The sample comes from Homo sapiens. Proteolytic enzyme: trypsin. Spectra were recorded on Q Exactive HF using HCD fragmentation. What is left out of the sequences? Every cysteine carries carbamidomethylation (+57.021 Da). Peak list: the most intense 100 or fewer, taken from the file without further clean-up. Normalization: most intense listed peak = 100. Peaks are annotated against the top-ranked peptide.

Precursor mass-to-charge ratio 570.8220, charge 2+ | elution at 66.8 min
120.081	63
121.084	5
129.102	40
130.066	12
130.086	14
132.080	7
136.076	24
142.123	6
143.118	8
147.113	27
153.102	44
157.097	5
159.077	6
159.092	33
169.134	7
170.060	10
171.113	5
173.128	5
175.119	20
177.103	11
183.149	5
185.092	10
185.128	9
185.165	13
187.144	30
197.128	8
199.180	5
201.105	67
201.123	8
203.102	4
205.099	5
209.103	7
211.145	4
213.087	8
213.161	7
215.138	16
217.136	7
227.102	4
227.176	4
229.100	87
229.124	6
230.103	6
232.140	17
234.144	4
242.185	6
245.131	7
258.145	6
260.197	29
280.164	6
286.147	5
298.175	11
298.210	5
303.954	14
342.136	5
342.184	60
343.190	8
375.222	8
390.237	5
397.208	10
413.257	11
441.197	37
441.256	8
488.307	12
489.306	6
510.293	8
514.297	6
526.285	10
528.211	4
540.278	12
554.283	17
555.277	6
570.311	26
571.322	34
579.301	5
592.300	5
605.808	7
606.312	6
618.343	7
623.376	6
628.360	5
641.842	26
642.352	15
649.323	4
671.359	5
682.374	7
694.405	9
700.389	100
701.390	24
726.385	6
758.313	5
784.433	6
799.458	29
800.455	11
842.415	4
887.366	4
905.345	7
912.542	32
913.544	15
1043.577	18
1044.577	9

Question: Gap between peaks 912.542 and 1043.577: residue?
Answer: A difference of 131.035 is observed; it matches methionine (M), residue mass 131.040.

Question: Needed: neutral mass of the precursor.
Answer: The m/z less the proton mass (1.00728), all multiplied by 2, is 1139.629 Da.

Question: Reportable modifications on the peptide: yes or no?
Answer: None to report.

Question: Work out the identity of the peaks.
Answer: {"147.113": "y1", "260.197": "y2", "375.222": "y3", "488.307": "y4", "700.389": "y6", "799.458": "y7", "912.542": "y8", "1043.577": "y9", "229.100": "b2", "342.184": "b3", "441.256": "b4", "129.102": "y1-H2O", "130.086": "y1-NH3", "242.185": "y2-H2O", "682.374": "y6-H2O", "201.105": "a2", "413.257": "a4", "441.197": "int PDLD", "554.283": "int PDLDL", "230.103": "b2 isotope", "343.190": "b3 isotope", "489.306": "y4 isotope", "701.390": "y6 isotope", "800.455": "y7 isotope", "913.544": "y8 isotope", "1044.577": "y9 isotope"}

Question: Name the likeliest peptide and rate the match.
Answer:
* PMIVPDLDLK (secure, 99%)

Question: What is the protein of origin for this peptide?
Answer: SEC23-interacting protein (SEC23IP, Q9Y6Y8), residues 833 to 842.

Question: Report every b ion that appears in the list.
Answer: b2, b3 and b4.

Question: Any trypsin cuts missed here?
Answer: Missed sites: 0.